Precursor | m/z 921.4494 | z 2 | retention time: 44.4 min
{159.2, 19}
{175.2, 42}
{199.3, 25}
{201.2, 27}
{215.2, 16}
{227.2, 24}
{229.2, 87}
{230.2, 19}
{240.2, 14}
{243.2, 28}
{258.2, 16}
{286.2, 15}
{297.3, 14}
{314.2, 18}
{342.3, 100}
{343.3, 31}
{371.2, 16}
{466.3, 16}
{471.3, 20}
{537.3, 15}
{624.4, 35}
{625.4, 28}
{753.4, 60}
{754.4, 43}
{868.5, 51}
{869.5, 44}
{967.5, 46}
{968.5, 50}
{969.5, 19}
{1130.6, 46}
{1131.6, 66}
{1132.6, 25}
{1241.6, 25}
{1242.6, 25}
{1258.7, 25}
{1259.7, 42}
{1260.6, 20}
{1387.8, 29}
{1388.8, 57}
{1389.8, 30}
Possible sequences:
* LDLLEQYVDESAYQR [0.99]
Modified residues: none; Calculated monoisotopic mass: 1840.8843 Da; Precursor mass error: -0.0 ppm; Explained intensity: 50%; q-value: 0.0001; Source protein: 26S proteasome non-ATPase regulatory subunit 2 (409475, A0A7M7RCJ6); Position in protein: 195-209; Organism: Apis mellifera; Residues whose order the peaks leave open: L1-D2, Y13-Q14
Matched peaks: 175.2 y1 | 201.2 a2 | 229.2 b2 | 286.2 y2-NH3 | 314.2 a3 | 342.3 b3 | 466.3 y3 | 537.3 y4 | 624.4 y5 | 753.4 y6 | 868.5 y7 | 967.5 y8 | 1130.6 y9 | 1241.6 y10-NH3 | 1242.6 y10-NH3 iso1 | 1258.7 y10 | 1387.8 y11

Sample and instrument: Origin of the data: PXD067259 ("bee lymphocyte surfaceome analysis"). The sample under study is from Apis mellifera. Recorded for this sample: material: hemocytes; extract: cell-surface tryptic shaving peptides. Peptides were produced with trypsin as the protease. Recorded with HCD fragmentation (instrument: Orbitrap Exploris 240). The fragment scans are low resolution (about ±0.5 m/z).